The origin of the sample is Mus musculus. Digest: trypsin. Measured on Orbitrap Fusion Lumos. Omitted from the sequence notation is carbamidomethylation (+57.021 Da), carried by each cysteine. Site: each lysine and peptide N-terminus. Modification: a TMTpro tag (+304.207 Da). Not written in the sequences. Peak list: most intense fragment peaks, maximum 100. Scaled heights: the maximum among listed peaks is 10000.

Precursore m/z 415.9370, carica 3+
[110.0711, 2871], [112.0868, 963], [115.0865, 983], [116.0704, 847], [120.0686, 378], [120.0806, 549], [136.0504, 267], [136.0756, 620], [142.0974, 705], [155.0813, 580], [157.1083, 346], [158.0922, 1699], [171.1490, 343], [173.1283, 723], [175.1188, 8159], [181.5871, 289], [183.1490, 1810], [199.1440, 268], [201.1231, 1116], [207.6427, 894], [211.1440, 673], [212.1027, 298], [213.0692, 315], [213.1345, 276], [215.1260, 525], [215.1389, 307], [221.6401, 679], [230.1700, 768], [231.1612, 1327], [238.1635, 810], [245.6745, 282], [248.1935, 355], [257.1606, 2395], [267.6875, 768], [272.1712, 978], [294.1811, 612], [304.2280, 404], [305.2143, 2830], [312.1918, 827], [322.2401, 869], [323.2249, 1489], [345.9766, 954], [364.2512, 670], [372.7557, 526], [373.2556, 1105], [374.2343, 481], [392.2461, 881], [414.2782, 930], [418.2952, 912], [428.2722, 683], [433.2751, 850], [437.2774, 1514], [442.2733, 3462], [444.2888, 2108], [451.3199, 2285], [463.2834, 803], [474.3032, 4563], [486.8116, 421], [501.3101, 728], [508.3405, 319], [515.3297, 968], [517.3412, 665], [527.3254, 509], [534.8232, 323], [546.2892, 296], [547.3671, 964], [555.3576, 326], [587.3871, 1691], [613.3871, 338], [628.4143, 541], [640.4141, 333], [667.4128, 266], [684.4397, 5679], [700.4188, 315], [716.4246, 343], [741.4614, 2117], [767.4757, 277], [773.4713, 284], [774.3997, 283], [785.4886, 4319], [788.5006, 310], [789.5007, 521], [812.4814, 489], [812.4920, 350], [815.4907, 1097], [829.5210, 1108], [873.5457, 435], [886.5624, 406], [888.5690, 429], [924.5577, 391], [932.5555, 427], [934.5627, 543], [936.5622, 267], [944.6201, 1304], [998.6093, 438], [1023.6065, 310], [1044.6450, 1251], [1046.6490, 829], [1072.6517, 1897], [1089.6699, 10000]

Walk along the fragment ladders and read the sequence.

The precursor is at m/z 415.9370, its charge is 3+, and its neutral mass is 1244.789 Da.

y series, read from the C-terminus, beginning at water plus a proton (19.018):
y1 175.1188: +156.1010 = R
y3 373.2556: +198.1368 = a gap consistent with V + V
y4 474.3032: +101.0476 = T
y5 587.3871: +113.0839 = L/I
y6 684.4397: +97.0526 = P
y7 785.4886: +101.0489 = T
From the last y ion to the whole peptide (MH+): 460.31 = R with the terminal +304.21

Combined: RTPLT(198.1368 Da)R. These steps give only the mass of each gap. Read L as L or I.

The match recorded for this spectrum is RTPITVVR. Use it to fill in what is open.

The gap of 198.1368 is VV, calculated 198.137.
Its calculated mass is 1244.789 Da, and the precursor gives 1244.789.

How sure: 99%
Ions assigned: y1 175.1188 | y3 373.2556 | y4 474.3032 | y5 587.3871 | y6 684.4397 | y7 785.4886 | b1++ 231.1612 | b5 873.5457 | b5++ 437.2774 | b6++ 486.8116 | y1-H2O 157.1083 | y1-NH3 158.0922 | y2-NH3 257.1606 | y6-NH3 667.4128 | y7-H2O 767.4757 | b5-H2O++ 428.2722 | internal TPI-H2O 294.1811 | internal TPI 312.1918 | Imm-R-NH3 112.0868 | cleaved tag 305.2143